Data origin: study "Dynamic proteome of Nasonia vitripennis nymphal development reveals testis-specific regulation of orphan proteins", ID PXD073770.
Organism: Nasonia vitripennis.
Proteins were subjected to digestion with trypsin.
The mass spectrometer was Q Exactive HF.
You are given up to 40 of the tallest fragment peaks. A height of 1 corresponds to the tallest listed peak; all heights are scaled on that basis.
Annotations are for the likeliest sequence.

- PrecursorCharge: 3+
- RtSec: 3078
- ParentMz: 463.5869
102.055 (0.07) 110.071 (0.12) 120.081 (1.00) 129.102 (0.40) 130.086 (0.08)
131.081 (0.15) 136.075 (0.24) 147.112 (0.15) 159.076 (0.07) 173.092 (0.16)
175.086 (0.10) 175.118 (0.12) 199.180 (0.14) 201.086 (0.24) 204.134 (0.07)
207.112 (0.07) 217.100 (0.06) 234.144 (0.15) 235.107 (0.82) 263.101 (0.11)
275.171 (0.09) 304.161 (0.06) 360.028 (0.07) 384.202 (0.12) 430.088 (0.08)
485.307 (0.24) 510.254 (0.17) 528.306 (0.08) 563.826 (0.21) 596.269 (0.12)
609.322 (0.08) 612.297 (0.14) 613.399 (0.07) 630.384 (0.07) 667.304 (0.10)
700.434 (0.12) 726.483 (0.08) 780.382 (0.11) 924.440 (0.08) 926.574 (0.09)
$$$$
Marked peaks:
- y1, 147.112
- y2, 204.134
- y3, 275.171
- y5, 485.307
- y6, 613.399
- y7, 726.483
- y10^2, 528.306
- y11^2, 563.826
- b2, 263.101
- y1-18, 129.102
- y1-17, 130.086
- a2, 235.107
- internal-AE-28, 173.092
- internal-AE, 201.086
- immonium E, 102.055
- immonium F, 120.081
Best candidate: DFAEAELKPIAGK, probability 99%
Molecular formula: C63H101N15O20 | Monoisotopic mass: 1387.7347 Da | Mass error: +3.0 ppm | Bond coverage: 8 of 12 | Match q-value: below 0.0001 | Protein: Short-chain specific acyl-CoA dehydrogenase, mitochondrial (A0A7M6UVL9) | Location: 36-48 | Taxon: Nasonia vitripennis | Order not fixed by the main ion series: D1-F2, E4-E6, P9-I10
Probable co-eluting peptide: FVHPMPAVFESK (3+, m/z 463.57): y2 234.144, b3 384.202, y4 510.254, y5 609.322, b5 612.297, b7 780.382